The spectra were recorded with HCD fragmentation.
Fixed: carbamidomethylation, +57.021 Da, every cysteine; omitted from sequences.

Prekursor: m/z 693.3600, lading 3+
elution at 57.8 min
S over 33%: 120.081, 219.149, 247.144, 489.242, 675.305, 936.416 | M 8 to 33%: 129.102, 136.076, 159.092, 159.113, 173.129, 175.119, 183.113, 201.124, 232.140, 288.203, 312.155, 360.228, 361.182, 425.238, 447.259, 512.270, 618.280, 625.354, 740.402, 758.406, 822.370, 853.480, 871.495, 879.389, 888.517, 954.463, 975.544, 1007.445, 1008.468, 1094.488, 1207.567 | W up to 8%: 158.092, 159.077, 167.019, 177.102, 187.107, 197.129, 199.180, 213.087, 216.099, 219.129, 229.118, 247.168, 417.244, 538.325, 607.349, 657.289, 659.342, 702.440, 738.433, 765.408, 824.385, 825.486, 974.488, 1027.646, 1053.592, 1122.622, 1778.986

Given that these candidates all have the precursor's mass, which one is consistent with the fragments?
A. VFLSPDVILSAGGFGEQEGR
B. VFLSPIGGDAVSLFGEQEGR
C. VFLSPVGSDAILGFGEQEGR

A
Matched ions (b and y): 18 for A, 10 for B and 11 for C.

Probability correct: 0.99
Fragment matches:
imm. F: 120.081
y1-NH3: 158.092
SA internal: 159.077
LS-CO internal: 173.129
y1: 175.119
LS-H2O internal: 183.113
LS internal: 201.124
PD internal: 213.087
SAG internal: 216.099
a2: 219.149
y2: 232.140
b2: 247.144
PDV internal: 312.155
b3: 360.228
y3: 361.182
PDVI internal: 425.238
b4: 447.259
y4: 489.242
PDVIL internal: 538.325
y5: 618.280
PDVILS internal: 625.354
y6-H2O: 657.289
b6: 659.342
y6: 675.305
b7-H2O: 740.402
b7: 758.406
y7: 822.370
b8-H2O: 853.480
b8: 871.495
y8: 879.389
y9: 936.416
y10: 1007.445
b10-H2O: 1053.592
y11: 1094.488
y12: 1207.567